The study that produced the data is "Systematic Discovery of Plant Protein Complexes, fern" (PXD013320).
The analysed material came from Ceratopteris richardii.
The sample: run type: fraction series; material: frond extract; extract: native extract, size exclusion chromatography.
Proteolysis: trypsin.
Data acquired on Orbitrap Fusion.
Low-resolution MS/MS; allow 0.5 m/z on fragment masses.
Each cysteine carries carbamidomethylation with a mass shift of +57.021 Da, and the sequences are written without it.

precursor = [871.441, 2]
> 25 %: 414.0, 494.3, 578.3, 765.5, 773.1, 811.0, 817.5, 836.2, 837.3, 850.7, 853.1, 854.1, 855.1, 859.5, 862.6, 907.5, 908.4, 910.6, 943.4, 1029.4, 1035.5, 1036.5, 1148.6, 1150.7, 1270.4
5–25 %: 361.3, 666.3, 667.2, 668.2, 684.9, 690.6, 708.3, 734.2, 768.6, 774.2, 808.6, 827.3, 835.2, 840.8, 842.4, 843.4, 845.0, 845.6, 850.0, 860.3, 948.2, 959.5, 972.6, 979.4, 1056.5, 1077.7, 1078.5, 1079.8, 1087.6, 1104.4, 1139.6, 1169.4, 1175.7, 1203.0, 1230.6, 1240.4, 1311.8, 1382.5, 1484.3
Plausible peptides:
* EETAYLQAAVYQLSR (confidence 99%)
Backbone bonds with an ion: 6 of 14 | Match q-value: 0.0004 | Precursor neutral mass: 1740.867 Da | Order not shown by the fragments: E1-A4, Y11-R15
Marked peaks: {"666.3": "y5", "765.5": "y6", "835.2": "b7", "862.6": "prec-H2O++", "907.5": "y8", "908.4": "y8 iso1", "959.5": "b9-H2O", "1035.5": "y9", "1036.5": "y9 iso1", "1148.6": "y10", "1311.8": "y11"}